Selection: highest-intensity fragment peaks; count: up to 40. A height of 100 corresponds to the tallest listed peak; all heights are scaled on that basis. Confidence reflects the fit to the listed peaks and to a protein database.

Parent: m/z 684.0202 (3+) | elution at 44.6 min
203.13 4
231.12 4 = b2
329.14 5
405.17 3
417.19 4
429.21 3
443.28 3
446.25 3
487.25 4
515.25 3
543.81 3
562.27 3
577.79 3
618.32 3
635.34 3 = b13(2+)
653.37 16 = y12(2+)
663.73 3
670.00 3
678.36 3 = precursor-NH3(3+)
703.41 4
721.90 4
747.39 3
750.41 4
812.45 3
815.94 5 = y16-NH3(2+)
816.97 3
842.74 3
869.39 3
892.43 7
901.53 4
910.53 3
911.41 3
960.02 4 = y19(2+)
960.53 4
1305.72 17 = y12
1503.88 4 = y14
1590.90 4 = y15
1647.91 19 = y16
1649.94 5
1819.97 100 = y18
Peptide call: MVGDGSVVPVEKAGETFISK
Estimated probability: 90%
Modified residues: none; Formula: C90H148N22O30S; Share of listed intensity explained: 64%; Backbone bonds with an ion: 7 of 19; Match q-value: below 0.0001; Order not fixed by the main ion series: G3-D4, P9-A13, G14-K20

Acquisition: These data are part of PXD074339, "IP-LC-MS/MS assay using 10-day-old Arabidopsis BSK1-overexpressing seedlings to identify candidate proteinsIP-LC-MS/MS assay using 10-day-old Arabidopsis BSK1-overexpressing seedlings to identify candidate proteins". This sample is of Arabidopsis thaliana origin. Sample details: material: seedlings; time: 10 days; extract: anti-GFP immunoprecipitation. Digestion was done with trypsin. Run on timsTOF Pro, fragmented with CID.